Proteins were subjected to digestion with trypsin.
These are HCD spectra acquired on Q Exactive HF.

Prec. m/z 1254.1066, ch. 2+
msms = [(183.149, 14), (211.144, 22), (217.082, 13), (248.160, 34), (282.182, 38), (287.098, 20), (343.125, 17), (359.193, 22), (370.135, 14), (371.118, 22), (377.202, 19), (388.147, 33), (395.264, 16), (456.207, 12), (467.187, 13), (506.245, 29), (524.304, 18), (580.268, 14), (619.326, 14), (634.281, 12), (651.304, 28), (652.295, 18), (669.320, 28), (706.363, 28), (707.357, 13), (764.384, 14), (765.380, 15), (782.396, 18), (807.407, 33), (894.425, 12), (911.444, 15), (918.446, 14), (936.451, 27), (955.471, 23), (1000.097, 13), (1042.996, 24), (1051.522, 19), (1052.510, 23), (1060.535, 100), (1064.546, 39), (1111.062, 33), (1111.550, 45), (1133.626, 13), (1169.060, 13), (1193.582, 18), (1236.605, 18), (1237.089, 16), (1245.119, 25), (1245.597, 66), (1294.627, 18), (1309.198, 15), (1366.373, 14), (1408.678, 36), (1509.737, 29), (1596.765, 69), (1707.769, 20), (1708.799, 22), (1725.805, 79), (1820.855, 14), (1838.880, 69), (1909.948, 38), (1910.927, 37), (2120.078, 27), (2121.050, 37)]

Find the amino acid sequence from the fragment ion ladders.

The precursor m/z of 1254.1066 at charge 2+ translates to a neutral mass of 2506.199 Da.

y series from the C-terminal end, starting value H2O + H+ (19.018):
y2 248.160: +229.142 = a gap that could be K + T
y3 377.202: +129.042 = E
y4 506.245: +129.043 = E
y5 619.326: +113.081 = L/I
y6 706.363: +87.037 = S
y7 807.407: +101.044 = T
y8 936.451: +129.044 = E
y9 1064.546: +128.095 = K
y10 1193.582: +129.036 = E
y11 1294.627: +101.045 = T
y12 1408.678: +114.051 = N
y13 1509.737: +101.059 = T
y14 1596.765: +87.028 = S
y15 1725.805: +129.040 = E
y16 1838.880: +113.075 = L/I
Remaining mass between the last y ion and MH+: 668.33 = a gap, left open

b series, read from the N-terminus, starting from a proton (1.007):
b(n) 287.098: +286.091 = a gap, left open
b(n) 388.147: +101.049 = T
b(n) 669.320: +281.173 = a gap, left open
b(n) 782.396: +113.076 = L/I
b(n) 911.444: +129.048 = E

These steps get as far as <286.091>T<281.173>LESTNTEKETSLEE<229.142>, leaving the gaps open. Any L could be I.

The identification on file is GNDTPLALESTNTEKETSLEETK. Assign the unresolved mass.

286.091: GND, 286.091 by calculation
281.173: PLA, 281.174 by calculation
229.142: TK, 229.143 by calculation
Whole peptide: calculated 2506.192 Da, measured 2506.199.

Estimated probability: 99%
Explained peaks: {"183.15": "PL-CO internal", "211.14": "PL internal", "217.08": "DT internal", "248.16": "y2", "282.18": "PLA internal", "287.10": "b3", "359.19": "y3-H2O", "370.14": "b4-H2O", "371.12": "b4-NH3", "377.20": "y3", "388.15": "b4", "395.26": "PLAL internal", "467.19": "b5-H2O", "506.25": "y4", "524.30": "PLALE internal", "580.27": "b6-H2O", "619.33": "y5", "651.30": "b7-H2O", "652.30": "b7-NH3", "669.32": "b7", "706.36": "y6", "764.38": "b8-H2O", "765.38": "b8-NH3", "782.40": "b8", "807.41": "y7", "894.43": "b9-NH3", "911.44": "b9", "918.45": "y8-H2O", "936.45": "y8", "955.47": "y17^2", "1051.52": "y19-H2O^2", "1060.54": "y19^2", "1064.55": "y9", "1111.06": "y20^2", "1193.58": "y10", "1245.60": "precursor-NH3^2", "1294.63": "y11", "1408.68": "y12", "1509.74": "y13", "1596.77": "y14", "1707.77": "y15-H2O", "1708.80": "y15-NH3", "1725.81": "y15", "1820.86": "y16-H2O", "1838.88": "y16", "1909.95": "y17", "2120.08": "y19"}